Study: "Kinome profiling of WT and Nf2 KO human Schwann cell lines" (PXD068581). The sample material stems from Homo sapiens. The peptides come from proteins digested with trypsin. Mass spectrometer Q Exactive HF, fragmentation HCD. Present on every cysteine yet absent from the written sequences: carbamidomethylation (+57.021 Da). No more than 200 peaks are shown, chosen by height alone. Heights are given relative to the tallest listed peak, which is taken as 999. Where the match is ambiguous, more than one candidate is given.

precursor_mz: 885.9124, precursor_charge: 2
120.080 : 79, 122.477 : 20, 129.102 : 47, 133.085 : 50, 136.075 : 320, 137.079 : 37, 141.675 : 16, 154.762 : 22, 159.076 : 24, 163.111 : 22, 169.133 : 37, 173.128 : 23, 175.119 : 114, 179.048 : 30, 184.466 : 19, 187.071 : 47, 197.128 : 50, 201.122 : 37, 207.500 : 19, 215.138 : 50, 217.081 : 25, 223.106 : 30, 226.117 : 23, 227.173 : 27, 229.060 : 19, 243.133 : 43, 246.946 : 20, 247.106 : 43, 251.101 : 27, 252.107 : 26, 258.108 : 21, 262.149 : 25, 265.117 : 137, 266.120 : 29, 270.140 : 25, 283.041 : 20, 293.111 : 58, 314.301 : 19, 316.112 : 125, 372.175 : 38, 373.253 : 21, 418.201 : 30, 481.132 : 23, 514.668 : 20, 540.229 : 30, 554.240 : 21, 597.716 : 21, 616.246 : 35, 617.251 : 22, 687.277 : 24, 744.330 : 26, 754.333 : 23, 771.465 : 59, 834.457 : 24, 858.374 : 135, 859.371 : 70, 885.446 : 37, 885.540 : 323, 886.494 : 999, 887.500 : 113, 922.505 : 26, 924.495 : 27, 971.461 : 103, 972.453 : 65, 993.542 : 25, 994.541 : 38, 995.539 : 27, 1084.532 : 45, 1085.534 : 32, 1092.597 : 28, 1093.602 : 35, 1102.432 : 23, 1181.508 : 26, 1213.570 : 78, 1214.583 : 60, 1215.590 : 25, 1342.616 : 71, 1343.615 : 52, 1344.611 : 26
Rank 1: ADELEELINYYQDR 99%
Modified residues: none | Molecular formula: C77H115N19O29 | Calculated mass: 1769.8108 Da | Share of listed intensity explained: 35% | Cleavages seen: 10 of 13 | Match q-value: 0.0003 | From protein: Clathrin heavy chain 1 (CLTC, Q00610) | Position in protein: 1280-1293 | Taxon: Homo sapiens | Termini: one end was not made by the enzyme
Fragment assignments: 175.119: y1; 418.201: y3; 744.330: y5; 858.374: y6; 971.461: y7; 1084.532: y8; 1213.570: y9; 1342.616: y10; 187.071: b2; 316.112: b3; 687.277: b6; 540.229: b5-H2O; 159.076: a2; 215.138: internal EL-CO; 227.173: internal LI; 243.133: internal EL; 372.175: internal ELE; 136.075: Y immonium; 137.079: Y immonium iso1; 859.371: y6 iso1; 1085.534: y8 iso1; 1214.583: y9 iso1; 1215.590: y9 iso2; 1343.615: y10 iso1; 1344.611: y10 iso2